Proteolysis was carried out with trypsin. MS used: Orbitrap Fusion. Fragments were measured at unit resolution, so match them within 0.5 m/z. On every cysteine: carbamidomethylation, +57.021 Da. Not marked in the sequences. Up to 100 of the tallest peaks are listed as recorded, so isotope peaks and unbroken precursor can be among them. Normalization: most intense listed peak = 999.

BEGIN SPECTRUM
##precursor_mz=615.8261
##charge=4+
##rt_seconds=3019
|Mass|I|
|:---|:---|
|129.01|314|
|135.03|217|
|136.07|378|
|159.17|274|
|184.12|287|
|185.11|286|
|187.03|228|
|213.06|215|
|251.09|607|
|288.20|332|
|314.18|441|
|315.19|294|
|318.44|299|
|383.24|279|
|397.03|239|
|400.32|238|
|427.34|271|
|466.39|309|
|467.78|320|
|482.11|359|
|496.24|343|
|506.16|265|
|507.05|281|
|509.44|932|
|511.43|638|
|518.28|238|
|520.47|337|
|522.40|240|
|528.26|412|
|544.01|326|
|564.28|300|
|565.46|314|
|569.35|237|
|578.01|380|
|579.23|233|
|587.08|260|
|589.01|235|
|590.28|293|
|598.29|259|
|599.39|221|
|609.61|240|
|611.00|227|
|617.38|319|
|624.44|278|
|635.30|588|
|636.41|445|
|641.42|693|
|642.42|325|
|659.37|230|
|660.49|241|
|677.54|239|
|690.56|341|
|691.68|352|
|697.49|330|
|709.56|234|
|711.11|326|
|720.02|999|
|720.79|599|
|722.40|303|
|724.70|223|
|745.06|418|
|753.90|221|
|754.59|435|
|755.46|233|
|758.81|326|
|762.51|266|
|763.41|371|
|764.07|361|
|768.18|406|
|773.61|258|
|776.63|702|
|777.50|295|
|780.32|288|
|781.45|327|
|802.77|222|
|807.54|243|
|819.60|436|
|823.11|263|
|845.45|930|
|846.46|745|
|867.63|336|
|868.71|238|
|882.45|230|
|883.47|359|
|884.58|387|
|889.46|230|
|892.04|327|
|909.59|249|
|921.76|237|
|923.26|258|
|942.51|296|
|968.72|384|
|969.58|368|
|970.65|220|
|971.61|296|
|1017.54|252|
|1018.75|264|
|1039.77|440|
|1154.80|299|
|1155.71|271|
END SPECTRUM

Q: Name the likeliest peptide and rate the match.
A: LMDEAGYEIGNLDATLILQRPK 99%

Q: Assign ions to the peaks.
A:
136.07,immonium Y
400.32,y3
528.26,y4
624.44,y5-NH3
641.42,y5
642.42,y5 iso1
691.68,y12(2+)
720.02,y13(2+)
754.59,y6
755.46,y6 iso1
776.63,y14(2+)
780.32,b7
867.63,y7
868.71,y7 iso1
968.72,y8
1039.77,y9
1154.80,y10
1155.71,y10 iso1

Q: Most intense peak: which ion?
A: For m/z 720.02, the assignment is y13(2+): the last 13 residues (GNLDATLILQRPK), charge 2+.

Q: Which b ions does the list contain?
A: b7.

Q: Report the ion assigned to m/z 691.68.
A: The signal at m/z 691.68 is annotated y12(2+): the last 12 residues (NLDATLILQRPK), charge 2+.